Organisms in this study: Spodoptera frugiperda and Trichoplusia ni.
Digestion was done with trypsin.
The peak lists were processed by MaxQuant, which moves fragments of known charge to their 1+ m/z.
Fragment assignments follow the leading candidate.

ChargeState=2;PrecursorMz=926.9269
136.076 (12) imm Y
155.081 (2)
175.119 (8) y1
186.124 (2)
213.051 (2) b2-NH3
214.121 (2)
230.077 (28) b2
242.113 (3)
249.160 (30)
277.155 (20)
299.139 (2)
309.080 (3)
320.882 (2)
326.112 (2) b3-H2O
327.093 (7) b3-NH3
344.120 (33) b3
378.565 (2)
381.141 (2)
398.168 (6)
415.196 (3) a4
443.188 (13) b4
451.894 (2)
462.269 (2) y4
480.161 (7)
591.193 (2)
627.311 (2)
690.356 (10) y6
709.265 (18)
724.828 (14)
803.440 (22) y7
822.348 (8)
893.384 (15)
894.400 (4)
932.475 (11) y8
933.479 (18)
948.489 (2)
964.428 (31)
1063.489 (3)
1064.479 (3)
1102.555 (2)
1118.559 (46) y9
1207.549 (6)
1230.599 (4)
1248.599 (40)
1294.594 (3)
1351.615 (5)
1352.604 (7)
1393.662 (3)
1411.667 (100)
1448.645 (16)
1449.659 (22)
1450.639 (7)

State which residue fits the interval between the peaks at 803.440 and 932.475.
Peak-to-peak difference 129.035; matches glutamate (E), residue mass 129.043.

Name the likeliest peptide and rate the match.
DNNVYEWELNNSSIR, 99%

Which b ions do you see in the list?
b2, b3 and b4.